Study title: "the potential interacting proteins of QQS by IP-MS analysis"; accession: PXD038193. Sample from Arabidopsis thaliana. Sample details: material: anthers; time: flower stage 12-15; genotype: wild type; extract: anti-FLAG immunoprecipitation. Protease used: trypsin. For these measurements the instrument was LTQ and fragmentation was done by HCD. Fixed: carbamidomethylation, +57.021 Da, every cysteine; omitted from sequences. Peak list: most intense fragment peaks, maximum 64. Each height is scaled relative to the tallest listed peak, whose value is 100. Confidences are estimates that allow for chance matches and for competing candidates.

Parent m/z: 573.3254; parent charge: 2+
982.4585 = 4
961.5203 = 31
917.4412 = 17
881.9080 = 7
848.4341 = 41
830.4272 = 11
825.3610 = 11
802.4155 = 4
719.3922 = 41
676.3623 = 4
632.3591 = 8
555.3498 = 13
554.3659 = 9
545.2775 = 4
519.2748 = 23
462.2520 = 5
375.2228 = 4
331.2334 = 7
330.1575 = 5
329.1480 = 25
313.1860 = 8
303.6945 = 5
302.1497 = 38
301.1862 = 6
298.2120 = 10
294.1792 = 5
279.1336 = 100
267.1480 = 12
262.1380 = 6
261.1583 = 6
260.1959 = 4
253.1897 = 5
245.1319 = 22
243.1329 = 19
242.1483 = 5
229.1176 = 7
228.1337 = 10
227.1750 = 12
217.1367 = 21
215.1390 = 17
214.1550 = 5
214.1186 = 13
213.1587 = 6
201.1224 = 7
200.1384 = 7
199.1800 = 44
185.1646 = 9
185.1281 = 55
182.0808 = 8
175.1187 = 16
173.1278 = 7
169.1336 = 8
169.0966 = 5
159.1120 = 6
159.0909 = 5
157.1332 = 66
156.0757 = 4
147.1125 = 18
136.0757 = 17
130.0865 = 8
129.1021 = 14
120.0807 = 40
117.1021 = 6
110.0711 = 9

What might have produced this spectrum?
ALIESIGSLDK
Reliability: 99%
Competing matches: none

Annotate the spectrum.
129.1021,y1-H2O
130.0865,y1-NH3
147.1125,y1
157.1332,a2
185.1281,b2
262.1380,y2
298.2120,b3
375.2228,y3
462.2520,y4
519.2748,y5
632.3591,y6
719.3922,y7
830.4272,y8-H2O
848.4341,y8
961.5203,y9

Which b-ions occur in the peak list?
b2 and b3.

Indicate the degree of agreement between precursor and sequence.
m/z (calc) = 573.3243; error = +2.0 ppm.

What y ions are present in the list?
y1, y2, y3, y4, y5, y6, y7, y8 and y9.

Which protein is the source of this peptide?
Acetylornithine deacetylase (At4g17830, Q9C5C4), residues 7 to 17; it is shared, with other genes numbering 3.